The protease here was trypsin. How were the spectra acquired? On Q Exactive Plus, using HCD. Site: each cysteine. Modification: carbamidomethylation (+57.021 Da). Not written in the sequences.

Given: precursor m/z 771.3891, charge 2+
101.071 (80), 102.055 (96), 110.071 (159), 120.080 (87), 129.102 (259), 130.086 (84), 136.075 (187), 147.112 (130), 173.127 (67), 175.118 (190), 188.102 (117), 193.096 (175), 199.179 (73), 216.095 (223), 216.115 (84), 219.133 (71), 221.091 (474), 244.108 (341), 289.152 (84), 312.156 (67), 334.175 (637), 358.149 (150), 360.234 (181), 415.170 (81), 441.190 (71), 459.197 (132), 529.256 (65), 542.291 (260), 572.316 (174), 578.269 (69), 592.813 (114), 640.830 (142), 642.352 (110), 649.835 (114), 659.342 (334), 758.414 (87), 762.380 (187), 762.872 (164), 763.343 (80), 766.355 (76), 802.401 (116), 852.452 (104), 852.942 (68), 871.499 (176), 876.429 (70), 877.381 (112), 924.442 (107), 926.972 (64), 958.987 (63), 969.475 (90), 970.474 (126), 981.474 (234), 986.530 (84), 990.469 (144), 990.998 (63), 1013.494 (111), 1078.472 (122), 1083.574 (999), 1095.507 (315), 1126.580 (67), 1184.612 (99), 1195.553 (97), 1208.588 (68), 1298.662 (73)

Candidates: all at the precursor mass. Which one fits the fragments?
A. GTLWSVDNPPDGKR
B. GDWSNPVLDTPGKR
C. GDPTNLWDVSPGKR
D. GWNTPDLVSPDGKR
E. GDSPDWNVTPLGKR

D.

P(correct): 99%
What each peak is: 175.118 -> y1 | 360.234 -> y3 | 572.316 -> y5 | 659.342 -> y6 | 758.414 -> y7 | 871.499 -> y8 | 986.530 -> y9 | 1083.574 -> y10 | 542.291 -> y10²⁺ | 1184.612 -> y11 | 592.813 -> y11²⁺ | 1298.662 -> y12 | 649.835 -> y12²⁺ | 244.108 -> b2 | 358.149 -> b3 | 459.197 -> b4 | 640.830 -> y12-H2O²⁺ | 441.190 -> b4-H2O | 766.355 -> b7-H2O | 216.115 -> a2 | 762.380 -> precursor-H2O²⁺ | 762.872 -> precursor-NH3²⁺ | 188.102 -> int. NT-CO | 216.095 -> int. NT